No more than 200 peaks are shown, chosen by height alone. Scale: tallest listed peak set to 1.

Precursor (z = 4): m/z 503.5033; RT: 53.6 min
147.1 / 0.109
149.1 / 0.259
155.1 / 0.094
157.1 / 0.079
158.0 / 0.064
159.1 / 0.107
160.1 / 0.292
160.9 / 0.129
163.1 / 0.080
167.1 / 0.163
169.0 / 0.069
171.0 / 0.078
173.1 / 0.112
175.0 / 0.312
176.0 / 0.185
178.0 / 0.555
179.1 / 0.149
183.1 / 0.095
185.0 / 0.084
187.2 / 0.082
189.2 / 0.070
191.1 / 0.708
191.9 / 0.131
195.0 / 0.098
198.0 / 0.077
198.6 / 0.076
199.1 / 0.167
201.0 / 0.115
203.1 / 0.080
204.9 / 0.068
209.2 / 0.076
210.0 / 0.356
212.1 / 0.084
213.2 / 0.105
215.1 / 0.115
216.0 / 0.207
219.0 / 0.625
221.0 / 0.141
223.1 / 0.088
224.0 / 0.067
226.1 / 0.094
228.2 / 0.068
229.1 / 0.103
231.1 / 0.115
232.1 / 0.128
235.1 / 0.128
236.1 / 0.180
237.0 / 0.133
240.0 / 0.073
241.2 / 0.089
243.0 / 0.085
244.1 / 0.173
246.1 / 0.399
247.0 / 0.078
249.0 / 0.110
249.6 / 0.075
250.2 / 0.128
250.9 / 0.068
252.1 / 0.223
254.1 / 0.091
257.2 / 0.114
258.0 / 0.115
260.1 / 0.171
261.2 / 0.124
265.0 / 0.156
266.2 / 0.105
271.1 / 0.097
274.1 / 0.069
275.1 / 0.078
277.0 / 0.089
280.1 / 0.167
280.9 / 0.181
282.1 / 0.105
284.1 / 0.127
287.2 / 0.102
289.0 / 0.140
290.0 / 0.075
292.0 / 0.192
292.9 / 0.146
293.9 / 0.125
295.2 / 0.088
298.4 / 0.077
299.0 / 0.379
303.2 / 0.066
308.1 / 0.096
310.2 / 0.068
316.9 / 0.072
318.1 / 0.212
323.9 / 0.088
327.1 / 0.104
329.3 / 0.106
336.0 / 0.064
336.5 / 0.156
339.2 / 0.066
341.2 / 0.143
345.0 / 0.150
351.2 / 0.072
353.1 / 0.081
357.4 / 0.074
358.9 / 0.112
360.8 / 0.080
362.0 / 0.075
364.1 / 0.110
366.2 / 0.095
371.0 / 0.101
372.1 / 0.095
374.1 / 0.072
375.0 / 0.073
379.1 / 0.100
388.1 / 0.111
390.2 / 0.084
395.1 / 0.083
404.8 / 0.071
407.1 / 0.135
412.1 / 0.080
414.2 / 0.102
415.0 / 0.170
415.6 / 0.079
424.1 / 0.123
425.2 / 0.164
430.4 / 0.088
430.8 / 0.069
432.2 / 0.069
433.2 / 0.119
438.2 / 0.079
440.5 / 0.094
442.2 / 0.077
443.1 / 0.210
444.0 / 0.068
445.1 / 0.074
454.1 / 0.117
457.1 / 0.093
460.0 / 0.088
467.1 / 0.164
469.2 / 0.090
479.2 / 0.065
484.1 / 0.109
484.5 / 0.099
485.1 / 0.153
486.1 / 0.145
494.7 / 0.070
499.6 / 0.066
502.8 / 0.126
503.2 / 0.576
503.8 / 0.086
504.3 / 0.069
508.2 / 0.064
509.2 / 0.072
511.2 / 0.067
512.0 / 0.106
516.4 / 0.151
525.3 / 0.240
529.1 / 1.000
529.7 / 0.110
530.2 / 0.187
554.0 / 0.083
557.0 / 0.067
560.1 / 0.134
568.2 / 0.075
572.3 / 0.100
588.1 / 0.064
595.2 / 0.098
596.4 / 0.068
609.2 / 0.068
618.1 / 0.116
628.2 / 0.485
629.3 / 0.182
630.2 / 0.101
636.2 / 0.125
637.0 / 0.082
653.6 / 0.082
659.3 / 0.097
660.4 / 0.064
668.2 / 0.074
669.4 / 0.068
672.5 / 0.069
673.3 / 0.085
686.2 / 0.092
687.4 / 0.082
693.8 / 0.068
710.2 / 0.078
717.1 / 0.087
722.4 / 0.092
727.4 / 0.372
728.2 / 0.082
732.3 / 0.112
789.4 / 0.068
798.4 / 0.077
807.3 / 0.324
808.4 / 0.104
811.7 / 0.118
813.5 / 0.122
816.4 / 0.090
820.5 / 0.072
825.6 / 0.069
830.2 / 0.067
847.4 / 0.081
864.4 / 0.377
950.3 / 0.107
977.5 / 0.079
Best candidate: AFVPTC(cam)TEQIHVVPPC(cam)R, probability 0.99
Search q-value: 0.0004
Interpreted peaks: 157.1 -> y1-H2O+; 175.0 -> y1+; 191.1 -> a2+; 201.0 -> b2-H2O+; 219.0 -> b2+; 318.1 -> b3+; 414.2 -> y3-H2O+; 432.2 -> y3+; 511.2 -> y4-H2O+; 529.1 -> y4+; 628.2 -> y5+; 629.3 -> y5+ 13C; 727.4 -> y6+; 728.2 -> y6+ 13C; 847.4 -> y14++ or y7-NH3+; 864.4 -> y7+; 977.5 -> y8+

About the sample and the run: The digesting enzyme was trypsin. Fragmentation was done with HCD. MS2 resolution: low (0.5 m/z tolerance).